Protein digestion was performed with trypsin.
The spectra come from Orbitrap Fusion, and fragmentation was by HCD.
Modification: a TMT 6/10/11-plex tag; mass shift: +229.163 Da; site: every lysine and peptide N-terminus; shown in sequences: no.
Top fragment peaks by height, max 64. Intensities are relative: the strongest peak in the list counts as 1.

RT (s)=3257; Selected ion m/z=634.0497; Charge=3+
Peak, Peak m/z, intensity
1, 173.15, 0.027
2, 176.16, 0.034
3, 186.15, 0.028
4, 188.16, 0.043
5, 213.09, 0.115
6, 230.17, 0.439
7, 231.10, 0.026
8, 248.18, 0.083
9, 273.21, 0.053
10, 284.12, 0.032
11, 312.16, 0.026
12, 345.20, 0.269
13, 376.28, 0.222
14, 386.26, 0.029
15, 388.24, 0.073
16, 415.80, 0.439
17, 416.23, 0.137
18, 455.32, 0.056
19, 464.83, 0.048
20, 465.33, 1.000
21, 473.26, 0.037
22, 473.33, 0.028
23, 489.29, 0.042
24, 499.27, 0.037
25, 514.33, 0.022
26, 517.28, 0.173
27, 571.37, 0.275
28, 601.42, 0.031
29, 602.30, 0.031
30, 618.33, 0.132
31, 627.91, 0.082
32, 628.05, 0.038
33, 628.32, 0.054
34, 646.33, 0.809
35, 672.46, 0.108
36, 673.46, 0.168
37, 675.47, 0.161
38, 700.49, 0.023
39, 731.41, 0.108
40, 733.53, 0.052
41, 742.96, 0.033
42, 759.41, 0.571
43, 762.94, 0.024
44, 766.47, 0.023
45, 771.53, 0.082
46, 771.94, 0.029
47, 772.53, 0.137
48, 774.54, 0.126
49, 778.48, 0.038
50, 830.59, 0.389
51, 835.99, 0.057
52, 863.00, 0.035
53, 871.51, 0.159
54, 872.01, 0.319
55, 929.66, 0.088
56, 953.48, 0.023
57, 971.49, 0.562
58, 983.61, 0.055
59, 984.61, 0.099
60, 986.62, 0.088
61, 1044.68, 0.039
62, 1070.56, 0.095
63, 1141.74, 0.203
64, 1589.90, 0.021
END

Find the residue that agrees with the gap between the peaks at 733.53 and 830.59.
Difference 97.06, in line with proline (P) (residue mass 97.05).

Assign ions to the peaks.
y1 +K (376.28); y2 +K (733.53); y3 +P (830.59); y3^2 (415.80); y4 +V (929.66); y4^2 (465.33); y5 +D (1044.68); y6 +P (1141.74); y6^2 (571.37); y7^2 +L (627.91); y9^2 +TE (742.96); y10^2 +A (778.48); b1 +D (345.20); b2 +A (416.23); b3 +T (517.28); b4 +E (646.33); b5 +L (759.41); b7 +PD (971.49); b8 +V (1070.56); b10^2 +PK (762.94); y5-17^2 (514.33); b3-18 (499.27); b4-18 (628.32); b7-18 (953.48); a2 (388.24); a3 (489.29); a4 (618.33); a5 (731.41); parent-18^3 (628.05); internal PD (213.09); internal TE (231.10); internal PDV (312.16); internal PK (455.32); internal PDVPK (766.47); cleaved tag (230.17)

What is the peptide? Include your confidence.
{"DATELPDVPKK": "99%"}